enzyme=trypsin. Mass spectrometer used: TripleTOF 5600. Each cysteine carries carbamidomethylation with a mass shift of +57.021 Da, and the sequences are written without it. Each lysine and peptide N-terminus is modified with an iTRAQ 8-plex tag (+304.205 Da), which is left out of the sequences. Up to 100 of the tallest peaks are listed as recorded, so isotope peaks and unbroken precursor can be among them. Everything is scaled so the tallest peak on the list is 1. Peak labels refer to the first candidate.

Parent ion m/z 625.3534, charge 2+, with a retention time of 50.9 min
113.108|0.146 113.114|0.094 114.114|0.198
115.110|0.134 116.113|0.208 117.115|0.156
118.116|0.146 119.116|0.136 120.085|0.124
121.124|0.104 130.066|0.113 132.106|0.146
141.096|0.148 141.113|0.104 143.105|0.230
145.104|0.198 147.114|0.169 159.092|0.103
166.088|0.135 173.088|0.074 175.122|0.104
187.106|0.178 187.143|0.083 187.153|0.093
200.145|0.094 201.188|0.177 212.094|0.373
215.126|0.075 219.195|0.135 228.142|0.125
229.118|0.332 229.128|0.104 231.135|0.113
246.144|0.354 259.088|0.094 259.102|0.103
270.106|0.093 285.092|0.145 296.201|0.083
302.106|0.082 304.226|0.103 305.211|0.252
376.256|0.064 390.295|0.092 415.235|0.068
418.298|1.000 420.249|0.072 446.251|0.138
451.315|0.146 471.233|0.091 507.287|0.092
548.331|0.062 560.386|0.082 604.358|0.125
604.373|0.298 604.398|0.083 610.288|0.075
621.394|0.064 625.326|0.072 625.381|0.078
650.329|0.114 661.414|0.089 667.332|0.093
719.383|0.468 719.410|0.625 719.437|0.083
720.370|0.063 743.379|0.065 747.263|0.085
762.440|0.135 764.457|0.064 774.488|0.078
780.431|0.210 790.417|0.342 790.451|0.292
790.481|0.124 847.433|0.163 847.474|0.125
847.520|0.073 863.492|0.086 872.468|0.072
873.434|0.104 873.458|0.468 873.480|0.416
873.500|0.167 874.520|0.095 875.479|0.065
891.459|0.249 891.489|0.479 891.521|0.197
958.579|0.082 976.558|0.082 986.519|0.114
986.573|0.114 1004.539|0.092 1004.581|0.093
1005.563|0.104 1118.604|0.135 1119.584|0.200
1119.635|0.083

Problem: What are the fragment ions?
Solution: 246.144 y2, 418.298 b1, 604.373 b2, 719.410 b3, 790.451 b4, 891.489 b5, 1004.581 b6, 1118.604 b7, 229.118 y2-17, 873.480 b5-18, 986.573 b6-18, 390.295 a1, 863.492 a5, 159.092 Imm-W, 305.211 tag ion, 113.108 reporter ion, 113.114 reporter ion, 114.114 reporter ion, 115.110 reporter ion, 116.113 reporter ion, 117.115 reporter ion, 118.116 reporter ion, 119.116 reporter ion

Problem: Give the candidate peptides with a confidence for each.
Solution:
  LWDATINI [almost certain]

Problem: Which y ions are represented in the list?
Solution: y2.

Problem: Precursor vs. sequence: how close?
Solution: Theoretical m/z = 625.3583, thus error = -7.9 ppm.

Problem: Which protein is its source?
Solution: UDENN domain-containing protein (Ahy_B03g065924, A0A445A2X0), residues 1273 to 1280; number of other genes with the same peptide: 1.

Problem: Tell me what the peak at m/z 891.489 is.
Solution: m/z 891.489: b5, the first 5 residues (LWDAT), charge 1+.